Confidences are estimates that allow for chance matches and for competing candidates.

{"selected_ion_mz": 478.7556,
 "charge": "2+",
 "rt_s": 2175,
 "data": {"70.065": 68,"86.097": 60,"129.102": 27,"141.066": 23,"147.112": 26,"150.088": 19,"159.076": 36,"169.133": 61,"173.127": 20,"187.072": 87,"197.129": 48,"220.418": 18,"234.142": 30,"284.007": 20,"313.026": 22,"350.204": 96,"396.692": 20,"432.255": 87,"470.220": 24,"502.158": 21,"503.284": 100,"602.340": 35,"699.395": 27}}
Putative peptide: ADAPVAPTSK 0.99
Formula: C41H69N11O15; Precursor error: -0.8 ppm; Bonds covered: 6 of 9; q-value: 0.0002; From protein: Membrane protein, putative (SPD_1717, A0A0H2ZQ22); Stretches of unproven order: A1-D2, A6-T8
Peaks accounted for:
| m/z | ion |
|---|---|
| 503.284 | y5 |
| 350.204 | y7(2+) |
| 187.072 | b2 |
| 70.065 | Imm-P |
| 169.133 | int(PV-CO) |
| 197.129 | int(PV) |
| 159.076 | a2 |
| 602.340 | y6 |
| 234.142 | y2 |
| 699.395 | y7 |
| 129.102 | y1-H2O |
| 147.112 | y1 |

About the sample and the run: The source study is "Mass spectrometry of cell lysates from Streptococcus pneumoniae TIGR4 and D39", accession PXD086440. Species in the dataset: Streptococcus pneumoniae TIGR4 and Streptococcus pneumoniae D39. Protease: trypsin. Source instrument: Q Exactive HF.